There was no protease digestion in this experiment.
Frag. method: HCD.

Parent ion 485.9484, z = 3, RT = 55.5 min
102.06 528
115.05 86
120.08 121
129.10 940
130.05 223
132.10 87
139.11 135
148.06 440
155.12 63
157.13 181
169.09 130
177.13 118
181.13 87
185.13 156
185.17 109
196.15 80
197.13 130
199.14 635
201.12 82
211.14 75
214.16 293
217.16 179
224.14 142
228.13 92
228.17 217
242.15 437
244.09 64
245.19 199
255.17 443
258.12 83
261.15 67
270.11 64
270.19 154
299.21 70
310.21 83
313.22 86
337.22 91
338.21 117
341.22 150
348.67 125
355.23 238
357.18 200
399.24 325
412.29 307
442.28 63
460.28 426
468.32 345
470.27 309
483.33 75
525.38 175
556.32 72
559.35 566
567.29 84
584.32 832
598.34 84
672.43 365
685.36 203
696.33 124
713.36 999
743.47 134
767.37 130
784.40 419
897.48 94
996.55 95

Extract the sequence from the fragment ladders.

For precursor m/z 485.9484 and charge 3+: neutral mass 1454.823 Da.

The y ladder begins at 19.018 (water plus a proton) and is read from the C-terminus:
y1 148.06: +129.04 = E
y2 261.15: +113.09 = L/I
y4 460.28: +199.13 = a gap, perhaps A + K
y5 559.35: +99.07 = V
y6 672.43: +113.08 = L/I
y7 743.47: +71.04 = A
Mass difference, last y ion to MH+: 712.36 = an open gap

b ladder (N-terminus first), start = proton (1.007):
b2 270.19: +269.18 = a gap, perhaps L/I + R
b3 399.24: +129.05 = E
b4 470.27: +71.03 = A
b5 584.32: +114.05 = N
b6 713.36: +129.04 = E
b7 784.40: +71.04 = A
b8 897.48: +113.08 = L/I
b9 996.55: +99.07 = V

Partial sequence: <269.18>EANEALV<199.13>LE. Any L could be I.

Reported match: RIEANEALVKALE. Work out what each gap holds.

- RI: calculated 269.185, observed 269.18
- KA: calculated 199.132, observed 199.13
Whole peptide: calculated 1454.809 Da, measured 1454.823.

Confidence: 0.99
Explained peaks: E immonium 102.06 | y1-H2O 130.05 | y1 148.06 | int. AL-CO 157.13 | int. AL 185.13 | int. VK 228.17 | int. NE 244.09 | y2 261.15 | b2 270.19 | int. VKA 299.21 | int. KAL 313.22 | b6-NH3++ 348.67 | b6++ 357.18 | b3 399.24 | int. ALVK 412.29 | a4 442.28 | y4 460.28 | b4 470.27 | a5 556.32 | y5 559.35 | b5-NH3 567.29 | b5 584.32 | b11++ 598.34 | y6 672.43 | a6 685.36 | b6-NH3 696.33 | b6 713.36 | y7 743.47 | b7-NH3 767.37 | b7 784.40 | b8 897.48 | b9 996.55